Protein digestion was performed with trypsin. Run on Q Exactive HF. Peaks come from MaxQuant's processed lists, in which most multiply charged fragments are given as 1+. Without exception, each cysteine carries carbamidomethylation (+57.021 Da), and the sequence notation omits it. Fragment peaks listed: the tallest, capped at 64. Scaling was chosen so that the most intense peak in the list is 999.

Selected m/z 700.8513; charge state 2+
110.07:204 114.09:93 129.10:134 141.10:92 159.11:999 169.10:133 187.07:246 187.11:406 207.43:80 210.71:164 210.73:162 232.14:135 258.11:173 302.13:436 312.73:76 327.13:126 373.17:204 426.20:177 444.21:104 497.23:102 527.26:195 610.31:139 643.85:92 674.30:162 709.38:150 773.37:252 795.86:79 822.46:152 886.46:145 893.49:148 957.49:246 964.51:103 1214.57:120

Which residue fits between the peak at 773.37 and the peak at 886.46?
The residue mass of leucine or isoleucine (L/I) is 113.08, which matches the gap of 113.09.

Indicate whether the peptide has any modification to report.
Yes, oxidation on M9.

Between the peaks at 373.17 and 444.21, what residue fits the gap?
Gap: 71.04 | Match: alanine (A) | Residue mass: 71.04

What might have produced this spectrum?
SVDAAAIVM(ox)GTHGR
ID confidence: almost certain, 99%
Other candidates: n/a

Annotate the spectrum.
232.14 (y2) | 527.26 (y5) | 674.30 (y6) | 773.37 (y7) | 886.46 (y8) | 957.49 (y9) | 187.11 (b2) | 302.13 (b3) | 373.17 (b4) | 444.21 (b5) | 893.49 (y9-CH4SO) | 169.10 (b2-H2O) | 426.20 (b5-H2O) | 497.23 (b6-H2O) | 610.31 (b7-H2O) | 709.38 (b8-H2O) | 159.11 (a2) | 187.07 (int DA) | 258.11 (int DAA) | 110.07 (immonium H)